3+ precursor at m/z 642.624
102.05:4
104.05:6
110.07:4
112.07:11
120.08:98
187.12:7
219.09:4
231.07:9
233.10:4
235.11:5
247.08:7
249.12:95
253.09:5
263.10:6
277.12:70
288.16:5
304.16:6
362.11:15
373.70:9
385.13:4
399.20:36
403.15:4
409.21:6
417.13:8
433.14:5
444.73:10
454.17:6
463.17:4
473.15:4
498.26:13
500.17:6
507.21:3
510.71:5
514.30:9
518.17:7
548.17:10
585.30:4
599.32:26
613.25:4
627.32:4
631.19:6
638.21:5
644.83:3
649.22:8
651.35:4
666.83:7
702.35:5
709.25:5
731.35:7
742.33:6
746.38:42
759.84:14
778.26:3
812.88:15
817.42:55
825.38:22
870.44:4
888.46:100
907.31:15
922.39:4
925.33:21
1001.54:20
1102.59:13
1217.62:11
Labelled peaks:
y3 +HDK	399.20
y4 +V	498.26
y5 +T	599.32
y6 +F	746.38
y6(2+)	373.70
y7 +A	817.42
y7(2+)	409.21
y8 +A	888.46
y8(2+)	444.73
y9 +I	1001.54
y10 +T	1102.59
y11 +D	1217.62
y12(2+) +A	644.83
y15(2+) +MDD	825.38
b2 +FE	277.12
b5 +MDD	638.21
b6 +A	709.25
b8 +DT	925.33
y8-H2O	870.44
b8-H2O	907.31
a2	249.12
internal-HD	253.09
internal-DADT	403.15
internal-MDDA	433.14
immonium E	102.05
immonium M	104.05
immonium H	110.07
immonium F	120.08
Sequence: FEMDDADTIAAFTVHDK
How sure: almost certain
Lower-ranked matches: nothing close
Modified residues: none
Chemical formula: C84H124N20O30S
Explained intensity: 75%
Bond coverage: 11 of 16
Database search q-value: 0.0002
Protein match: Oncosphere protein (HPBE_LOCUS290, A0A183F2E3)
Observed mass: 1924.850 Da
Stretches of unproven order: F1-E2, M3-D5, H15-K17

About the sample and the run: The sample material stems from Heligmosomoides polygyrus bakeri. Sample details: material: excretory-secretory products; time: L4 stage (6 days post infection). The proteins had been digested by trypsin. Spectra from LTQ Orbitrap Elite.